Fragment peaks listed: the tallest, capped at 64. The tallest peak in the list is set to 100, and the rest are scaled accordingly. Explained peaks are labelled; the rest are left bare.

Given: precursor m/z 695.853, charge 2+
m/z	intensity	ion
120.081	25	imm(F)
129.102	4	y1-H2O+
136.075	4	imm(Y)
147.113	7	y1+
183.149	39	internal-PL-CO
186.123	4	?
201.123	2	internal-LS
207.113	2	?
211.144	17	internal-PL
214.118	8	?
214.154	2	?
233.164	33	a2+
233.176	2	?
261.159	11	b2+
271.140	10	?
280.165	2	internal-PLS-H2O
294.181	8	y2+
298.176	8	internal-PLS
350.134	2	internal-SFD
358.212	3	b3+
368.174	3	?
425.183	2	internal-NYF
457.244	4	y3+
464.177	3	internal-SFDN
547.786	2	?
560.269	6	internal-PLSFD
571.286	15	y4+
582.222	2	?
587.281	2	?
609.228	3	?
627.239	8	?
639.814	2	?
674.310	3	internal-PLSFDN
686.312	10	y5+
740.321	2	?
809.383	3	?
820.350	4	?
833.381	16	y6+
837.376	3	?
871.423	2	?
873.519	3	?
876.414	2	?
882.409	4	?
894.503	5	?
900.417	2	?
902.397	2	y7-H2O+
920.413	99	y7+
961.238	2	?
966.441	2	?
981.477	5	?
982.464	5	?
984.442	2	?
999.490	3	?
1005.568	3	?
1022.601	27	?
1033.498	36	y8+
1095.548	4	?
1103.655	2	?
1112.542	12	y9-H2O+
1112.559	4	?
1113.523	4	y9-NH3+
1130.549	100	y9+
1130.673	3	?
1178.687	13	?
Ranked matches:
  LFPLSFDNYFK (99%)
Modified residues: none; Theoretical neutral mass: 1389.6969 Da; Bond coverage: 9 of 10; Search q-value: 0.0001; From protein: Putative formate dehydrogenase SAV2309 (SAV2309, Q931G2); Order not fixed by the main ion series: L1-F2

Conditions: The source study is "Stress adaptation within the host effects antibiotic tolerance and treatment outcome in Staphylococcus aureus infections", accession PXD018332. Species: Staphylococcus aureus. Conditions of this sample: extract: insoluble protein fraction, trypsin digest. The protease here was trypsin. Measured on Q Exactive.